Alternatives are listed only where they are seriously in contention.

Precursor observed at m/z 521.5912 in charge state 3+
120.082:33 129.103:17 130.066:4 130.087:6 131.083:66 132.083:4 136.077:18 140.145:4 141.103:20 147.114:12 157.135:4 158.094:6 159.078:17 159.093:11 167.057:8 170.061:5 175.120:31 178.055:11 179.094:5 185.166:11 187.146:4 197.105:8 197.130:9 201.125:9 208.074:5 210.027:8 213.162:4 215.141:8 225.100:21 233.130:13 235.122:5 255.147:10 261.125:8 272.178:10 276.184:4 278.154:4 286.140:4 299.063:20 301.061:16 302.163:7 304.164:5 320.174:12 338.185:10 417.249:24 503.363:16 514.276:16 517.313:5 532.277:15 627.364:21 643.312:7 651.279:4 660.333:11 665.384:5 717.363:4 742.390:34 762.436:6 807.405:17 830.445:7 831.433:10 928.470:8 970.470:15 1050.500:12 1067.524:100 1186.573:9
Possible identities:
1. SALSHPYFQDLER (confident, 99%)
Calculated mass: 1561.7525 Da
Mass error: -0.5 ppm
Share of listed intensity explained: 57%
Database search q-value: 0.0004
Organism: Homo sapiens
Neutral mass: 1561.752 Da
Order not fixed by the main ion series: S1-A2, L3-H5
Ions assigned:
- y8, 1067.524
- a2, 131.083
- imm(F), 120.082
- y1, 175.120
- y3, 417.249
- SH internal, 225.100
- imm(Y), 136.077
- y6, 807.405
- b2, 159.078
- y7, 970.470
- y4, 532.277
- PY-CO internal, 233.130
- LSH-H2O internal, 320.174
- y8-NH3, 1050.500
- y5, 660.333
- LSH internal, 338.185
- y9-H2O, 1186.573
- LS internal, 201.125
- SH-CO internal, 197.105
- PY internal, 261.125
- y5-NH3, 643.312
- y1-NH3, 158.094
- y2, 304.164
- HP internal, 235.122
- PYFQD internal, 651.279

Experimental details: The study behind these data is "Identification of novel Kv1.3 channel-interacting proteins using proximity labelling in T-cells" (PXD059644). This sample is of Homo sapiens origin. Proteins were subjected to digestion with trypsin. Instrument for these spectra: Q Exactive. Fragment peaks have been charge-reduced to 1+ wherever their charge could be determined.